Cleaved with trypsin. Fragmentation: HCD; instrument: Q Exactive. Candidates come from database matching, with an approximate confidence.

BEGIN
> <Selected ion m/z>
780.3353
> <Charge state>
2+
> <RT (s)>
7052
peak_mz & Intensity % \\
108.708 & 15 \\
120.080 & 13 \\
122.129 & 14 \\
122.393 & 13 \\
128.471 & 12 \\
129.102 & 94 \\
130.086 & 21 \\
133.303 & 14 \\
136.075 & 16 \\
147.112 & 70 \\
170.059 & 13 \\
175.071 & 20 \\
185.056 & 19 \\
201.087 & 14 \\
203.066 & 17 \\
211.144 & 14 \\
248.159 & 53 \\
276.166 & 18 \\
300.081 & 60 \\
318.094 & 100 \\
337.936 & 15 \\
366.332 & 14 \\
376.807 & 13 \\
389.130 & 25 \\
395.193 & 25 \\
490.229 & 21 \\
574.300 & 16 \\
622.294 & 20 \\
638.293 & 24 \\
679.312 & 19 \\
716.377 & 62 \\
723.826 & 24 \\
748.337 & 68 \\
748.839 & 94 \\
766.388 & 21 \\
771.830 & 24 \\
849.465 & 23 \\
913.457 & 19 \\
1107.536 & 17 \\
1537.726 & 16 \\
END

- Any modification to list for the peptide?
  Yes, oxidation on M11.

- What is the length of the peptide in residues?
  It has 13 residues.

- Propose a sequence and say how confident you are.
  DSDAEEFKGWM[Oxidation]TK
Estimated confidence: 0.99

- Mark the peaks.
  147.112 [y1], 248.159 [y2], 395.193 [y3], 638.293 [y5], 766.388 [y6], 913.457 [y7], 679.312 [y11^2+], 203.066 [b2], 318.094 [b3], 389.130 [b4], 129.102 [y1-H2O], 130.086 [y1-NH3], 574.300 [y5-CH4SO], 849.465 [y7-CH4SO], 185.056 [b2-H2O], 300.081 [b3-H2O], 175.071 [a2], 748.337 [precursor-CH4SO^2+], 771.830 [precursor-NH3^2+], 201.087 [AE internal], 120.080 [immonium F], 748.839 [precursor-CH4SO^2+ iso1]

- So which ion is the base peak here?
  The signal at m/z 318.094 is annotated b3: the first 3 residues (DSD), charge 1+.

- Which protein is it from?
  Protein disulfide-isomerase (TRIADDRAFT_52862, B3RMN2, Trichoplax adhaerens), residues 190 to 202.

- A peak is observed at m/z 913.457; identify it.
  The peak at m/z 913.457 is y7: the last 7 residues (FKGWMTK), charge 1+.

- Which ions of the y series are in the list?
  y1, y2, y3, y5, y6, y7 and y11.